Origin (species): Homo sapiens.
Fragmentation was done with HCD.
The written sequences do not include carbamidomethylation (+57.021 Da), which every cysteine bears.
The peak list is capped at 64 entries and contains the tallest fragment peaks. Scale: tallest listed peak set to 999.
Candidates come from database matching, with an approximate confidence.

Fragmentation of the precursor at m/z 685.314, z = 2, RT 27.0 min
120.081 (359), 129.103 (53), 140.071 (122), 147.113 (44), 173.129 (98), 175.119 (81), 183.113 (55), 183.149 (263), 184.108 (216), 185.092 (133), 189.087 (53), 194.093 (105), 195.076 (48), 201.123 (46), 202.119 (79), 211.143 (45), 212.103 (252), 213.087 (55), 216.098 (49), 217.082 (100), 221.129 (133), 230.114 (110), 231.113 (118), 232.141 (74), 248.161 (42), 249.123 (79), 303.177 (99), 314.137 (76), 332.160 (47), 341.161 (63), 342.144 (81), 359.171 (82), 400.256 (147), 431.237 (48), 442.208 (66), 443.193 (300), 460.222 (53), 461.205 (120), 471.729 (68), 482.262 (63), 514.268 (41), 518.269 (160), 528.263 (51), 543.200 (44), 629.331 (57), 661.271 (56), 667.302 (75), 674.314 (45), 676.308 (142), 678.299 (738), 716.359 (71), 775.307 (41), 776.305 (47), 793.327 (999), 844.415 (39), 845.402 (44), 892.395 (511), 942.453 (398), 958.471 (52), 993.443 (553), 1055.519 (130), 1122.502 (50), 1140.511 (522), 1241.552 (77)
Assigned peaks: y1 = 175.119 | y2 = 232.141 | y3 = 303.177 | y4 = 431.237 | y5 = 518.269 | y6 = 678.299 | y7 = 793.327 | y8 = 892.395 | y9 = 993.443 | y10 = 1140.511 | y11 = 1241.552 | b2 = 230.114 | y6-NH3 = 661.271 | y7-NH3 = 776.305 | y10-H2O = 1122.502 | b2-H2O = 212.103 | b2-NH3 = 213.087 | b3-H2O = 359.171 | b4-H2O = 460.222 | b4-NH3 = 461.205 | b6-H2O = 674.314 | a2 = 202.119 | prec-H2O 2+ = 676.308 | internal-TV-CO = 173.129 | internal-TV-H2O = 183.113 | internal-TV = 201.123 | internal-SQ = 216.098 | internal-TF-CO = 221.129 | internal-TF-H2O = 231.113 | internal-TF = 249.123 | imm(F) = 120.081
Candidate: QTFTVDCSQAGR
Estimated confidence: 99%
Modifications: only the fixed ones
Monoisotopic mass: 1368.6092 Da
Protein: Filamin-C (FLNC, Q14315)
Neutral mass: 1368.613 Da
Stretches of unproven order: none